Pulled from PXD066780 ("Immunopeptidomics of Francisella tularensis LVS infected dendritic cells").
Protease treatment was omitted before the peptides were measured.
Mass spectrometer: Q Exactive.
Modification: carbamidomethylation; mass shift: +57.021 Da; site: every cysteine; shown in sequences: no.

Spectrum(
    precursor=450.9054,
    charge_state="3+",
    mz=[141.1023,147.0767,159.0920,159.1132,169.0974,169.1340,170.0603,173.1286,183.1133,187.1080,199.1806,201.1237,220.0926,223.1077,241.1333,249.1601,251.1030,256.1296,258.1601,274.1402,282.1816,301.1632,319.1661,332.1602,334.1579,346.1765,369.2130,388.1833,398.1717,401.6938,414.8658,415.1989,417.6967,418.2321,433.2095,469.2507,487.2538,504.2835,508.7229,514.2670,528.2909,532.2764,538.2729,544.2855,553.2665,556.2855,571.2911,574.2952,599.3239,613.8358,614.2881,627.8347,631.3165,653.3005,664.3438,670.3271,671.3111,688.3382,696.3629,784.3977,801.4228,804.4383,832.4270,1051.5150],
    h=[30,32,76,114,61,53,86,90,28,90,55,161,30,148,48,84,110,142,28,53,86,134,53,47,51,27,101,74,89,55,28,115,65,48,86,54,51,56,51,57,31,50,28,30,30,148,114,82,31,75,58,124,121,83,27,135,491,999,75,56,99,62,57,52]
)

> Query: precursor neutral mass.
M = (m/z − 1.00728) × 3 = 1349.694 Da.

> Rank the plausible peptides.
LSVSYIGSRPASN [99%]

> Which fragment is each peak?
688.3382 [y7] | 671.3111 [y7-NH3] | 201.1237 [b2] | 223.1077 [internal-SY-CO] | 256.1296 [internal-PAS] | 670.3271 [y7-H2O] | 301.1632 [internal-GSR] | 631.3165 [y6] | 159.1132 [internal-SV-CO] | 251.1030 [internal-SY] | 369.2130 [b4-H2O] | 801.4228 [y8] | 173.1286 [a2] | 187.1080 [internal-SV] | 282.1816 [b3-H2O] | 388.1833 [y4] | 169.0974 [internal-PA] | 614.2881 [y6-NH3] | 784.3977 [y8-NH3] | 274.1402 [internal-SVS] | 1051.5150 [y10] | 532.2764 [b5-H2O] | 220.0926 [y2] | 141.1023 [internal-PA-CO] | 544.2855 [y5] | 183.1133 [b2-H2O]